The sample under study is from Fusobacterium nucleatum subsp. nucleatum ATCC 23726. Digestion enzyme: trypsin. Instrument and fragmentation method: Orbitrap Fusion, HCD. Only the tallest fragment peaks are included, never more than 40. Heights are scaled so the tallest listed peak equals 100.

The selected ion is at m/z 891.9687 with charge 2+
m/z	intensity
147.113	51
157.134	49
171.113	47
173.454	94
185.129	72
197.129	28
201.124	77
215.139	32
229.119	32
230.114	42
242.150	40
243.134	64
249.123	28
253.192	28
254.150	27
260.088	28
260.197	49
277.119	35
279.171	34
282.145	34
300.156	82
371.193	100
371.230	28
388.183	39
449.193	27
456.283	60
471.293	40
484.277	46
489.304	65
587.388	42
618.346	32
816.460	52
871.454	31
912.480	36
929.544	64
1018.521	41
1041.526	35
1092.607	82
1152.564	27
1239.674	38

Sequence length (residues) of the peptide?
15 amino acid residues.

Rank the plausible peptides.
  KSGDLLQEFFETQIK	0.99

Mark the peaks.
147.11 [y1] | 260.20 [y2] | 489.30 [y4] | 618.35 [y5] | 912.48 [y7] | 1041.53 [y8] | 388.18 [b4] | 871.45 [b8] | 1018.52 [b9] | 371.23 [y3-NH3] | 471.29 [y4-H2O] | 1152.56 [y9-NH3] | 260.09 [internal SGD] | 371.19 [internal LQE] | 484.28 [internal LLQE]
Probable second peptide in the scan: DLTDTFYLNDSIVLR/2 at m/z 892.95, with 229.12 [b2] | 587.39 [y5] | 816.46 [y7] | 929.54 [y8] | 1092.61 [y9] | 1239.67 [y10]